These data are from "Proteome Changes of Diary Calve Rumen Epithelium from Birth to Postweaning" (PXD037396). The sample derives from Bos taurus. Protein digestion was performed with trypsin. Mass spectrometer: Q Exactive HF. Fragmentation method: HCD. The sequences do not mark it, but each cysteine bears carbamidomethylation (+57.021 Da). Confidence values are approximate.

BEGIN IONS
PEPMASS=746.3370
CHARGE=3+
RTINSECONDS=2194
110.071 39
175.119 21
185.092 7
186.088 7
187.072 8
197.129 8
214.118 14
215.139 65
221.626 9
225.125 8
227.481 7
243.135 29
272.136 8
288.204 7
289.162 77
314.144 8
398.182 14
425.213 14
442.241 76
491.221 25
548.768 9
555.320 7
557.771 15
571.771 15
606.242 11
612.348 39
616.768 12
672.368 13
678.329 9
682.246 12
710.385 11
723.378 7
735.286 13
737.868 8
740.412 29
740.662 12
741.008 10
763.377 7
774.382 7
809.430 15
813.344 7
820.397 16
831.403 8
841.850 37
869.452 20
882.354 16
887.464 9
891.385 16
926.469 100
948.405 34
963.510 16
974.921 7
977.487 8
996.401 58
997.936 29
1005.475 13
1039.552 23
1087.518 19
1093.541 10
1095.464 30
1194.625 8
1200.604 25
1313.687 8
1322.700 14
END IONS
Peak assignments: no assignments
Putative peptide: unassigned
Precursor neutral mass: 2235.989 Da